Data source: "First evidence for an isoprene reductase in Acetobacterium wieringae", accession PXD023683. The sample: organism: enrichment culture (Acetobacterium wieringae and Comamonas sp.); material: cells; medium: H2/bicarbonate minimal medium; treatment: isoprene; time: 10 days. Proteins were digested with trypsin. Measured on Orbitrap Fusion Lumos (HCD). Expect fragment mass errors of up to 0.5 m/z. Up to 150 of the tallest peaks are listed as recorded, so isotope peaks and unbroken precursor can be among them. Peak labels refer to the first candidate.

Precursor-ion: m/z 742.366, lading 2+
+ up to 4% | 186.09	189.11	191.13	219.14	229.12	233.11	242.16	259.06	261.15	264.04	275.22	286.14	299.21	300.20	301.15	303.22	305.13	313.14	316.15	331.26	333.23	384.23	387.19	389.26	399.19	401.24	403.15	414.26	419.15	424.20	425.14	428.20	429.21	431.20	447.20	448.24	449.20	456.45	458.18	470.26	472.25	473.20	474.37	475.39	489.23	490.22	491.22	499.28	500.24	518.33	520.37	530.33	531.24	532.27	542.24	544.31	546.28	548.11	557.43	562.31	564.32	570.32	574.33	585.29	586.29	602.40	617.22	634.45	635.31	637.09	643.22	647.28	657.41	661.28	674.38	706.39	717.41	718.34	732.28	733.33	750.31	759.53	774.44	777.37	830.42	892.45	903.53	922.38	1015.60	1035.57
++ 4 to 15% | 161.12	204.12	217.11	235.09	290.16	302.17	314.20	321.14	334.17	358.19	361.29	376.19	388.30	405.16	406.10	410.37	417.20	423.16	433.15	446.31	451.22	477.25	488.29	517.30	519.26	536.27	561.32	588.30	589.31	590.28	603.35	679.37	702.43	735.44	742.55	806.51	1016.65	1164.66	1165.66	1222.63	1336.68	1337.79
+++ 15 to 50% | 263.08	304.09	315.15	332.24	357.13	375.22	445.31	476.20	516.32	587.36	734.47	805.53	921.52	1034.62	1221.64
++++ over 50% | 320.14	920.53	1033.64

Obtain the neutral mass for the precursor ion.
Taking the proton mass 1.00728 off the m/z and then multiplying by 2 gives 1482.717 Da.

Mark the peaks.
y2 (204.12) | y3 (332.24) | y4 (445.31) | y5 (516.32) | y6 (587.36) | y7 (734.47) | y8 (805.53) | y9 (920.53) | y10 (1033.64) | y11 (1164.66) | y12 (1221.64) | y13 (1336.68) | b2 (263.08) | b3 (320.14) | b4 (451.22) | b5 (564.32) | b6 (679.37) | b7 (750.31) | y3-18 (314.20) | y3-17 (315.15) | y5-17 (499.28) | y6-17 (570.32) | y7-17 (717.41) | y9-17 (903.53) | y10-18 (1015.60) | b3-18 (302.17) | b4-18 (433.15) | b5-18 (546.28) | b6-18 (661.28) | b7-18 (732.28) | a2 (235.09) | a4 (423.16) | a5 (536.27) | y4 M+1 (446.31) | y6 M+1 (588.30) | y7-17 M+1 (718.34) | y7 M+1 (735.44) | y8 M+1 (806.51) | y9 M+1 (921.52) | y10 M+1 (1034.62) | y11 M+1 (1165.66) | y12 M+1 (1222.63)

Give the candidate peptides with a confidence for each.
1. FDGMLDAFAALQGK 99%

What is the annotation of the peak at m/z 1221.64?
The peak at m/z 1221.64 is the ion y12, which here means the last 12 residues (GMLDAFAALQGK), charge 1+.

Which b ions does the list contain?
b2, b3, b4, b5, b6 and b7.